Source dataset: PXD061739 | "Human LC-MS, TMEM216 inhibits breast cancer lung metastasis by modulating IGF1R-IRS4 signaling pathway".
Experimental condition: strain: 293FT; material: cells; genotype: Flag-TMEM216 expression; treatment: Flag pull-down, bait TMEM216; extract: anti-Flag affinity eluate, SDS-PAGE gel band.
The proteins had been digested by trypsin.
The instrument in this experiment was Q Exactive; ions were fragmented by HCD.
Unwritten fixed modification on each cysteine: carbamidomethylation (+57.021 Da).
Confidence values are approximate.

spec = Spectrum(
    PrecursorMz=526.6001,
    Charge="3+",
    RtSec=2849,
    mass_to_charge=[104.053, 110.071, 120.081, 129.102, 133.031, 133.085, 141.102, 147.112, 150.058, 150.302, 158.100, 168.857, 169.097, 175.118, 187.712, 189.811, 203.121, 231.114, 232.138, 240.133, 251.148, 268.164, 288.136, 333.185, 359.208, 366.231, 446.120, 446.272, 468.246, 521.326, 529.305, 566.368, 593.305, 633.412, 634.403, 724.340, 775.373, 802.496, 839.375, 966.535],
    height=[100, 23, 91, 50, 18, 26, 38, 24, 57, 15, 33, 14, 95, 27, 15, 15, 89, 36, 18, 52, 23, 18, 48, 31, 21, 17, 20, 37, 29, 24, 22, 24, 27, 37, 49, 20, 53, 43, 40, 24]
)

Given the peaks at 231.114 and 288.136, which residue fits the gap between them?
The gap equals 57.022 and corresponds to glycine (G), which has a residue mass of 57.021.

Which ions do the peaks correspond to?
175.118 y(1)+ +R, 232.138 y(2)+ +G, 333.185 y(3)+ +T, 446.272 y(4)+ +L, 593.305 y(5)+ +M[Oxidation], 724.340 y(6)+ +M, 839.375 y(7)+ +D, 231.114 b(2)+ +MV, 288.136 b(3)+ +G, 529.305 y(5)-CH4SO+, 775.373 y(7)-CH4SO+, 203.121 a(2)+, 240.133 internal PAA, 268.164 internal VPA, 104.053 Imm-M

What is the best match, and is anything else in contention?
{"MVGVPAALDMM[Oxidation]LTGR": "95%"}

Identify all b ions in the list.
b2 and b3.

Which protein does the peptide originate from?
Trifunctional enzyme subunit alpha, mitochondrial (HADHA, P40939), residues 191 to 205.

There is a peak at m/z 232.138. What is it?
Assignment for m/z 232.138: y(2)+, i.e. the last 2 residues (GR), charge 1+.

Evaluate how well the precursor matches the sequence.
+0.6 ppm, based on a calculated m/z of 526.5998.